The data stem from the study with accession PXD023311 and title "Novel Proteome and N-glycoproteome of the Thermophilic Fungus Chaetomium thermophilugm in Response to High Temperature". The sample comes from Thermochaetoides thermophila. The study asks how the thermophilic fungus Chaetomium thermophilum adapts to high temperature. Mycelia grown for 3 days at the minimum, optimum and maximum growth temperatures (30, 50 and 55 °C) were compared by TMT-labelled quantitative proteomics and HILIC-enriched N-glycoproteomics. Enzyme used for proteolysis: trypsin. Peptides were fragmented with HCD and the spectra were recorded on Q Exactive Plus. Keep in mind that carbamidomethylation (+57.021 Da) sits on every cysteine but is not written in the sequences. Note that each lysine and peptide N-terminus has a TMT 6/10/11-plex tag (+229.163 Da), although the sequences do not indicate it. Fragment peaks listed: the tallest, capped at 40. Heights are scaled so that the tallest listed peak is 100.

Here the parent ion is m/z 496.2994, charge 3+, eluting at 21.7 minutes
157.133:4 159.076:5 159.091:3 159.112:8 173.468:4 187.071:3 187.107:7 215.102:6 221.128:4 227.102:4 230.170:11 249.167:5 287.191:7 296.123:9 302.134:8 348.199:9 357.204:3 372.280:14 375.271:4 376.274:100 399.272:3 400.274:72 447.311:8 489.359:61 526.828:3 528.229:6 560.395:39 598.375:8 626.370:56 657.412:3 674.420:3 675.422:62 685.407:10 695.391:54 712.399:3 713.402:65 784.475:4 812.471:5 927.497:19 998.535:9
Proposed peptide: GIPESVDAIK
How sure: 99%
Mods: only the fixed ones
Calculated monoisotopic mass: 1485.8808 Da
Backbone bonds with an ion: 8 of 9
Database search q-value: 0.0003
Residues whose order the peaks leave open: P3-E4
Peak identities: 159.08 -> int(DA-CO), 159.11 -> int(SV-CO), 187.07 -> int(DA), 187.11 -> int(SV), 215.10 -> int(VD), 227.10 -> int(PE), 230.17 -> whole tag, 287.19 -> b1, 302.13 -> int(SVD), 372.28 -> a2, 376.27 -> y1, 400.27 -> b2, 489.36 -> y2, 528.23 -> int(PESVD), 560.40 -> y3, 598.38 -> a4, 626.37 -> b4, 657.41 -> y4-H2O, 675.42 -> y4, 685.41 -> a5, 695.39 -> b5-H2O, 713.40 -> b5, 784.48 -> a6, 812.47 -> b6, 927.50 -> b7, 998.54 -> b8